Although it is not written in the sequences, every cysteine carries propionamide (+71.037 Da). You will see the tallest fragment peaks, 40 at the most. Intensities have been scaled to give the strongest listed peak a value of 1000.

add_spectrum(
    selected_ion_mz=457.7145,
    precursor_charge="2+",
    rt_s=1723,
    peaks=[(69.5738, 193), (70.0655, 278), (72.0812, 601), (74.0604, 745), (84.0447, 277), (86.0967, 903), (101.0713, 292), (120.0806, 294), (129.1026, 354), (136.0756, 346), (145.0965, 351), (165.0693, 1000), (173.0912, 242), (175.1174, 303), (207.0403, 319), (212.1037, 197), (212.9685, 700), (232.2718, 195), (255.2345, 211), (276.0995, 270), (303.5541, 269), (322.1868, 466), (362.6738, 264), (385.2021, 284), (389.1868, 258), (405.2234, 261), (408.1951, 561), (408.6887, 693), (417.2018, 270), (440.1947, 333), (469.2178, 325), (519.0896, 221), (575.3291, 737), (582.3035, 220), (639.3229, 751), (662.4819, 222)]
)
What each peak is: imm(Q-NH3) at 84.0447 | imm(L/I) at 86.0967 | imm(Q) at 101.0713 | imm(F) at 120.0806 | y1+ at 175.1174 | b2+ at 276.0995 | y2+ at 322.1868 | y3-CH4SO+ at 405.2234 | int(LM[+15.9949]F) at 408.1951 | y3+ at 469.2178 | y5-CH4SO+ at 575.3291 | y4+ at 582.3035 | y5+ at 639.3229
What it could be:
#1 M[+15.9949]QGLM[+15.9949]FR, almost certain, 99%
PTMs: oxidation on M1 and oxidation on M5; Formula: C38H63N11O11S2; Calculated monoisotopic mass: 913.4150 Da; Error: -0.6 ppm; Share of listed intensity explained: 40%; Bond coverage: 5 of 6; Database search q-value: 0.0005; Measured neutral mass: 913.414 Da

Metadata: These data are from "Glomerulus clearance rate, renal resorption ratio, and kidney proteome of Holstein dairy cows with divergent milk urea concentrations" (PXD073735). The origin of the sample is Bos taurus. The sample: strain: German Holstein; material: kidney cortex and medulla; medium: total mixed ration, 15% crude protein. Proteins were digested with trypsin. The instrument used was Q Exactive HF.